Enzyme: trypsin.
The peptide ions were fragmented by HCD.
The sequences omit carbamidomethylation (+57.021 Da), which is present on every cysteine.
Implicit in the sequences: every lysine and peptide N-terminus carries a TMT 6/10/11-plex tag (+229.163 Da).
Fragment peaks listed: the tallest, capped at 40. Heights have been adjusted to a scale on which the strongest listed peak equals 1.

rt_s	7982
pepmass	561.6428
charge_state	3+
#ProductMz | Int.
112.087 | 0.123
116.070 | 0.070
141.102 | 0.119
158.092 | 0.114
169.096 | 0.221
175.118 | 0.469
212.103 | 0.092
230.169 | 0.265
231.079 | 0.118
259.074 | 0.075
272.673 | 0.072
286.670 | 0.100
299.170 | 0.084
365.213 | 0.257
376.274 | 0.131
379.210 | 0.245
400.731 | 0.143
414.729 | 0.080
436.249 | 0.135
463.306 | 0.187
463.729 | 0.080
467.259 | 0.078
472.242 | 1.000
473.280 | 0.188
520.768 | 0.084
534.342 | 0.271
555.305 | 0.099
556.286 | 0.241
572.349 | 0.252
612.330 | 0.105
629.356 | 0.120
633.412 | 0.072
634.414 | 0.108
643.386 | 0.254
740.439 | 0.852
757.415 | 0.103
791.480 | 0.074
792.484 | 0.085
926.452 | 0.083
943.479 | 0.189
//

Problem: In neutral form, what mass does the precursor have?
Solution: 1681.907 Da, obtained as 3 × (m/z − 1.00728).

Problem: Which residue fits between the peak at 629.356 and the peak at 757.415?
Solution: Between the peaks lies a gap of 128.059, matching glutamine (Q), for which the residue mass is 128.059.

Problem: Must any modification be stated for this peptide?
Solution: None.

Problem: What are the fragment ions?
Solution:
y1 +R 175.118
y4 +QAV 473.280
y5 +V 572.349
y6 +A 643.386
y7 +P 740.439
b3^2+ +RGE 286.670
b4 +G 629.356
b5 +Q 757.415
b5^2+ 379.210
b6^2+ +A 414.729
b7 +D 943.479
b7^2+ 472.242
b8^2+ +P 520.768
b9^2+ +A 556.286
y1-17 158.092
b3-17 555.305
b4-17 612.330
b7-17 926.452
b7-17^2+ 463.729
internal PA-28 141.102
internal PA 169.096
internal AVQ 299.170
internal PAVQA 467.259
Imm-R-17 112.087
cleaved tag 230.169

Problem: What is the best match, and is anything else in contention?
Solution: {"RGEGQADPAVQAVR": 0.99}

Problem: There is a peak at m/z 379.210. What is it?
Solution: m/z 379.210, ion b5^2+, the first 5 residues (RGEGQ), charge 2+.

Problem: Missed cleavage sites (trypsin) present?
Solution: Missed sites: 1, after R1.

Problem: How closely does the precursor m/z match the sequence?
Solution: Against the calculated m/z of 561.6427, the error is +0.2 ppm.